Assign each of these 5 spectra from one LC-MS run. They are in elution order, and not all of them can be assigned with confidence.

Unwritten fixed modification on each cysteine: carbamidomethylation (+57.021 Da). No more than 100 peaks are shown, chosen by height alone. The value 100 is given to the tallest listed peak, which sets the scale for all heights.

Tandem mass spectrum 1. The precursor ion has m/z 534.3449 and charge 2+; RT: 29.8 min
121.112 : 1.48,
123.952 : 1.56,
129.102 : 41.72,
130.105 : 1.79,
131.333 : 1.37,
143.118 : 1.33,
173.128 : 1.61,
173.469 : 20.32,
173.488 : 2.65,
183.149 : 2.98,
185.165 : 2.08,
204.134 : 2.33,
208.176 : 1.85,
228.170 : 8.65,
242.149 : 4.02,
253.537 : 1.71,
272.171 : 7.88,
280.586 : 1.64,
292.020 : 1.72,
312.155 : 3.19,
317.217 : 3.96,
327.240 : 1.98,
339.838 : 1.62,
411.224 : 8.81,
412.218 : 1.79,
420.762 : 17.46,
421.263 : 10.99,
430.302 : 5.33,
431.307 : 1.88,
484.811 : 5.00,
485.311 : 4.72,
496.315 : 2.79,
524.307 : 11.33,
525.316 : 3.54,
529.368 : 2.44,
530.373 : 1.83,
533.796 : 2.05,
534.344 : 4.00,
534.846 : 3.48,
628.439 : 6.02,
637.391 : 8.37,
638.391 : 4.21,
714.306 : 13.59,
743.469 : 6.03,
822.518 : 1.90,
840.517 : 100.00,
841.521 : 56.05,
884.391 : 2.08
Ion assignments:
204.13,y2+
317.22,y3+
430.30,y4+
529.37,y5+
628.44,y6+
743.47,y7+
840.52,y8+
420.76,y8++
484.81,y9++
228.17,b2+
129.10,y1-H2O+
534.34,precursor++
312.16,internal-PDV
411.22,internal-PDVV
524.31,internal-PDVVI
637.39,internal-PDVVIL
130.11,y1-H2O+ isotope
421.26,y8++ isotope
431.31,y4+ isotope
485.31,y9++ isotope
525.32,internal-PDVVI isotope
534.85,precursor++ isotope
638.39,internal-PDVVIL isotope
841.52,y8+ isotope
Interpretation: VKPDVVILGK (prob. 99%)
PTMs: none
Monoisotopic mass: 1066.6750 Da
Precursor error: +0.2 ppm
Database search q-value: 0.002
Neutral mass: 1066.675 Da

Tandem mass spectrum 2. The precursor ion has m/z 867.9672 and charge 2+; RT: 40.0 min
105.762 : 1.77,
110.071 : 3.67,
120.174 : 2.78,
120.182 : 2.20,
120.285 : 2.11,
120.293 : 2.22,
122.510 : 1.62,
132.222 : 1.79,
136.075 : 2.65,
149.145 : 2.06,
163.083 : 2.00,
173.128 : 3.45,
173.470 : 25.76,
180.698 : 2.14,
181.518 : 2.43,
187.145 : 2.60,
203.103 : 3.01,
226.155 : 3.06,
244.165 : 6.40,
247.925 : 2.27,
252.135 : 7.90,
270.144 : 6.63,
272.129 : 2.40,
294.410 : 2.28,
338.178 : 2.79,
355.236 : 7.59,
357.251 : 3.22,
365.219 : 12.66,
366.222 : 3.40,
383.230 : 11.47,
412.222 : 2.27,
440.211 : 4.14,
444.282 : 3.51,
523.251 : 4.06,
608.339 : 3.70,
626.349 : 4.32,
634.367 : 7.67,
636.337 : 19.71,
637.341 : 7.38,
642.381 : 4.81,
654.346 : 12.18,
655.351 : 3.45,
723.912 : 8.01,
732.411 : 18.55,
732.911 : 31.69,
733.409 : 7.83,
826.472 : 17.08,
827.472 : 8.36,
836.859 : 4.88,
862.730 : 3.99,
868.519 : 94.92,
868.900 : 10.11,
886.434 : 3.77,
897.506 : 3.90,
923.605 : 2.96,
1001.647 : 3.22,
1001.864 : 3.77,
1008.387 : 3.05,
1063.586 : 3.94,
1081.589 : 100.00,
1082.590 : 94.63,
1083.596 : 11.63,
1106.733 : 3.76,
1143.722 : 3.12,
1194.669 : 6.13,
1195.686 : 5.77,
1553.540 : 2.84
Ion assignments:
444.28,y4+
642.38,y6+
826.47,y8+
897.51,y9+
1081.59,y11+
1194.67,y12+
732.41,y15++
440.21,b5+
654.35,b7+
1063.59,y11-H2O+
523.25,b6-H2O+
636.34,b7-H2O+
412.22,a5+
626.35,a7+
252.14,internal-PAT-H2O
270.14,internal-PAT
383.23,internal-PATI
637.34,b7-H2O+ isotope
655.35,b7+ isotope
732.91,y15++ isotope
733.41,y15++ 2nd isotope
827.47,y8+ isotope
1082.59,y11+ isotope
1083.60,y11+ 2nd isotope
Interpretation: N(+0.98)GVPATIPSAPSPTPLSK (prob. 90%)
PTMs: deamidation on N1
Monoisotopic mass: 1733.9200 Da
Precursor error: -0.1 ppm
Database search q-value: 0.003
Neutral mass: 1733.920 Da

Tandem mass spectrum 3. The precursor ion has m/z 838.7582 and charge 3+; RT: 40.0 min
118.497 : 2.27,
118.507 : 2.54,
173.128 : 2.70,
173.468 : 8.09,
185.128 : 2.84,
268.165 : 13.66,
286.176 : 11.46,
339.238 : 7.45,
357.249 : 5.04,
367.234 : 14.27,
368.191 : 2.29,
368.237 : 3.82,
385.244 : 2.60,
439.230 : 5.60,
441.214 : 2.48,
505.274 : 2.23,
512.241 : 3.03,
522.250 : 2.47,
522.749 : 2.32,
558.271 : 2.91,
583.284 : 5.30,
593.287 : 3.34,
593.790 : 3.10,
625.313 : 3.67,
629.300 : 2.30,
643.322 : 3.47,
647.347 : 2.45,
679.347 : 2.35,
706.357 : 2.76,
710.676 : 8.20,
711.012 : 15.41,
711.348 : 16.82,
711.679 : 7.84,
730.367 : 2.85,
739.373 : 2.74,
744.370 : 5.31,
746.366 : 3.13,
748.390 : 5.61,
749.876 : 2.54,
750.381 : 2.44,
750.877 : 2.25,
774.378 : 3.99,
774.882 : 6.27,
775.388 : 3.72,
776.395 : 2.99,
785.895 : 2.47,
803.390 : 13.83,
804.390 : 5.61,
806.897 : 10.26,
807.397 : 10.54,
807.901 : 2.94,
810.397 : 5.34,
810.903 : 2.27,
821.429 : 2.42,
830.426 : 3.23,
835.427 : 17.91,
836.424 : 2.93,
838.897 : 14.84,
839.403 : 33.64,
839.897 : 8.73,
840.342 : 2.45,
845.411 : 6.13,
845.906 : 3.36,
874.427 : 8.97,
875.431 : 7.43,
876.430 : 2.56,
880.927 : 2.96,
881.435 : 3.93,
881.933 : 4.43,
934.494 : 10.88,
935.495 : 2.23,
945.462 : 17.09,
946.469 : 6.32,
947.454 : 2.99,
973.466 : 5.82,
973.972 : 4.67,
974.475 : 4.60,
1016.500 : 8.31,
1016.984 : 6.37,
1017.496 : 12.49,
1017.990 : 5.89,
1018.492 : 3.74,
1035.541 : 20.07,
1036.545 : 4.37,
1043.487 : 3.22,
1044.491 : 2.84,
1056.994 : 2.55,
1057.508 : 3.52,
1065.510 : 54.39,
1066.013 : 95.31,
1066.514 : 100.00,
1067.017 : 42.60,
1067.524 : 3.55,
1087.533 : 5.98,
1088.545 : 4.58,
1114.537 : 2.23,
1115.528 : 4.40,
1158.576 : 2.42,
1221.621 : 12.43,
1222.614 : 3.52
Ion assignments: -
Interpretation: not identified
Neutral mass: 2513.253 Da

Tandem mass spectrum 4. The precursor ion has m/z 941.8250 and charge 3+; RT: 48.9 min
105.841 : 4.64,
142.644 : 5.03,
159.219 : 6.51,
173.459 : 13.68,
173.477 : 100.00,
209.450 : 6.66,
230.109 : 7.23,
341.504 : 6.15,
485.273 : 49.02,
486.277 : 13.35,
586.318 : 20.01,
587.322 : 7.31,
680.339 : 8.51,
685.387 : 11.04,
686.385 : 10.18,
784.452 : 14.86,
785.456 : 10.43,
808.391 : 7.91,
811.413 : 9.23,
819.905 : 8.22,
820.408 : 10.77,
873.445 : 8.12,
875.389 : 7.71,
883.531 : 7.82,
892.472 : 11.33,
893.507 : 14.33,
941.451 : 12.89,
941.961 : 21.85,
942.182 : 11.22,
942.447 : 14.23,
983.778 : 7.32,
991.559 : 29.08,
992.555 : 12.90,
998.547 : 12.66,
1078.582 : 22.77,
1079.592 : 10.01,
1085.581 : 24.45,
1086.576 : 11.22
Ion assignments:
485.27,y5+
586.32,y6+
685.39,y7+
784.45,y8+
883.53,y9+
998.55,y10+
1085.58,y11+
892.47,b8+
991.56,b9+
1078.58,b10+
819.91,b15++
486.28,y5+ isotope
587.32,y6+ isotope
686.39,y7+ isotope
785.46,y8+ isotope
820.41,b15++ isotope
992.56,b9+ isotope
1079.59,b10+ isotope
1086.58,y11+ isotope
Interpretation: VVLSHDIQVSPFDNSVSDVVVTPPGSK selected as M+1 (prob. 90%)
PTMs: none
Monoisotopic mass: 2821.4498 Da
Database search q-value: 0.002
Neutral mass: 2822.453 Da (M+1 peak)

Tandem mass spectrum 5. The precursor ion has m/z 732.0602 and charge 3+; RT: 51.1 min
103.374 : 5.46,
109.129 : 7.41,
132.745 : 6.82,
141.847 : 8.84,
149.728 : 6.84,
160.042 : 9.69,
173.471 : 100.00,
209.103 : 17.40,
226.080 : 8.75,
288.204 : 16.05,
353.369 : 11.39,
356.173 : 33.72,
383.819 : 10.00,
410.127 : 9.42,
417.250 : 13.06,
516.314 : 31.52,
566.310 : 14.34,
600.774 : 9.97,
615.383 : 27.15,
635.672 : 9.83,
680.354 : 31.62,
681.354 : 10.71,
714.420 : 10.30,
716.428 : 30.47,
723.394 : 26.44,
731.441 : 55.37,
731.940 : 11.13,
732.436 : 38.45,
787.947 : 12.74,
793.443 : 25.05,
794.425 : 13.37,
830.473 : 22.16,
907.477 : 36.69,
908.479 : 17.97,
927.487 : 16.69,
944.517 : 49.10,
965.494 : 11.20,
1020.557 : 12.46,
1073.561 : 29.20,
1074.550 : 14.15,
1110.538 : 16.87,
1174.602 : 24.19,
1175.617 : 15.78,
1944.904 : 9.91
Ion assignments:
288.20,y2+
417.25,y3+
516.31,y4+
615.38,y5+
716.43,y6+
830.47,y7+
944.52,y8+
1073.56,y9+
1174.60,y10+
209.10,b2+
356.17,b3+
566.31,b5+
680.35,b6+
793.44,b7+
907.48,b8+
1020.56,b9+
927.49,y8-NH3+
681.35,b6+ isotope
908.48,b8+ isotope
Interpretation: AHFPININLTENNTVVEIR (prob. 99%)
PTMs: none
Monoisotopic mass: 2193.1542 Da
Precursor error: +2.1 ppm
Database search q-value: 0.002
Neutral mass: 2193.159 Da

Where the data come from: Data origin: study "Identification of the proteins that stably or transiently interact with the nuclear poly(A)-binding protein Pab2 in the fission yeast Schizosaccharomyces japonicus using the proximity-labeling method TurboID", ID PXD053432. The sample was prepared from Schizosaccharomyces japonicus. For digestion, trypsin was used. The instrument in this experiment was Orbitrap Fusion; ions were fragmented by HCD.